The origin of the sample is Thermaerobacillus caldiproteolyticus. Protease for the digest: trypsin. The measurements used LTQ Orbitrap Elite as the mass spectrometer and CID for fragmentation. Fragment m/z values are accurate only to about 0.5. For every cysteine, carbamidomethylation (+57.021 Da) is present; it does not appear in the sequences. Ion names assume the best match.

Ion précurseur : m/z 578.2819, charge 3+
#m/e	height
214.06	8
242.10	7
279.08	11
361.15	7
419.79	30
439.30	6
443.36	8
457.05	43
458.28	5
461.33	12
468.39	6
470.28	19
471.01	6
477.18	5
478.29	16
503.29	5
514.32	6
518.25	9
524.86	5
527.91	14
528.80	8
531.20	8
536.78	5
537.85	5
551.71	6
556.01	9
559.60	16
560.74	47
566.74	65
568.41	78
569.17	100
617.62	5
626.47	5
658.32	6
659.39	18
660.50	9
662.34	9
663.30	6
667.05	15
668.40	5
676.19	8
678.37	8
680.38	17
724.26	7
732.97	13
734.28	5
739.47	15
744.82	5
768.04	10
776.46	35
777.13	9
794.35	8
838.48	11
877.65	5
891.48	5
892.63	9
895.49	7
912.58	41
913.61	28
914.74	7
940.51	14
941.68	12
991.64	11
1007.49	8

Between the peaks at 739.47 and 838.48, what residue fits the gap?
The difference is 99.01, which corresponds to valine (V), residue mass 99.07.

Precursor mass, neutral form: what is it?
Take the m/z, subtract 1.00728, multiply what remains by 3, and you get 1731.824 Da.

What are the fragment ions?
680.38: y6, 794.35: y7, 895.49: y8, 668.40: b6, 739.47: b7, 838.48: b8, 419.79: b8(2+), 470.28: b9(2+), 626.47: b12(2+), 676.19: b13(2+), 732.97: b14(2+), 776.46: b15(2+), 662.34: y6-18, 461.33: b9-18(2+), 566.74: b11-18(2+), 667.05: b13-18(2+)

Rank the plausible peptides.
{"HAPNFTAVTNPTVNSY": 0.99}

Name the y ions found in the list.
y6, y7 and y8.

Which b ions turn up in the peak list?
b6, b7, b8, b9, b12, b13, b14 and b15.

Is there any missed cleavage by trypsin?
None.

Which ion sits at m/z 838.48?
What appears at m/z 838.48 is b8, namely the first 8 residues (HAPNFTAV), charge 1+.